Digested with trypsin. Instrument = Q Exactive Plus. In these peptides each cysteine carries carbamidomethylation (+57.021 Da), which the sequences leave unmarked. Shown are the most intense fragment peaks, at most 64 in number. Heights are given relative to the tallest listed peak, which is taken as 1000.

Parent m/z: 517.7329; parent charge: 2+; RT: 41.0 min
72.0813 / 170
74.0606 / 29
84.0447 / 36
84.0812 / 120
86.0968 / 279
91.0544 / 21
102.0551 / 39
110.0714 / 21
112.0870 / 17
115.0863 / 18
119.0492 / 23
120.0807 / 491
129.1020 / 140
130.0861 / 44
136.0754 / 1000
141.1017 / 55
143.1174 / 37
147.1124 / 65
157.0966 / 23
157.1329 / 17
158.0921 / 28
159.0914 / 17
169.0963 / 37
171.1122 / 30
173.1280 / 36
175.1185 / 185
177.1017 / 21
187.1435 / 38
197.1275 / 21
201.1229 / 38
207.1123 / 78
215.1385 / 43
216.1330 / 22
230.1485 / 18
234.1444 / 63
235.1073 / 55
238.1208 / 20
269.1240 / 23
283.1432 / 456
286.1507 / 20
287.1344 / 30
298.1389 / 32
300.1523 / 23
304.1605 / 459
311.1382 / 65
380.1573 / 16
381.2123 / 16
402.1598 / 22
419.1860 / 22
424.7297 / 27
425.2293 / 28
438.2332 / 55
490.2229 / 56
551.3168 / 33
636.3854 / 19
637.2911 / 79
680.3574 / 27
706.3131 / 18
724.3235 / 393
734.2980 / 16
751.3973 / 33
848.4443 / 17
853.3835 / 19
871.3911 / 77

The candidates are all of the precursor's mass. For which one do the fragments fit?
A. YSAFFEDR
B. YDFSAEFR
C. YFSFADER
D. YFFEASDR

Which one? C, YFSFADER. The b and y ions that match come to 3 for A, 2 for B, 8 for C and 4 for D.

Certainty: very strong, 99%
Interpreted peaks: 84.0447 is immonium E-H2O | 102.0551 is immonium E | 112.0870 is immonium R-NH3 | 120.0807 is immonium F | 136.0754 is immonium Y | 158.0921 is y1-NH3 | 175.1185 is y1 | 207.1123 is int. FS-CO | 235.1073 is int. FS | 283.1432 is a2 | 286.1507 is y2-H2O | 287.1344 is y2-NH3 | 304.1605 is y2 | 311.1382 is b2 | 380.1573 is b3-H2O | 402.1598 is y3-NH3 | 419.1860 is y3 | 490.2229 is y4 | 637.2911 is y5 | 706.3131 is y6-H2O | 724.3235 is y6 | 853.3835 is y7-H2O | 871.3911 is y7
Probable co-eluting peptide: TKLTVASPAELGFSK (3+, m/z 516.96): 147.1124 is y1 | 230.1485 is b2 | 234.1444 is y2 | 381.2123 is y3 | 438.2332 is y4 | 551.3168 is y5 | 680.3574 is y6 | 751.3973 is y7 | 848.4443 is y8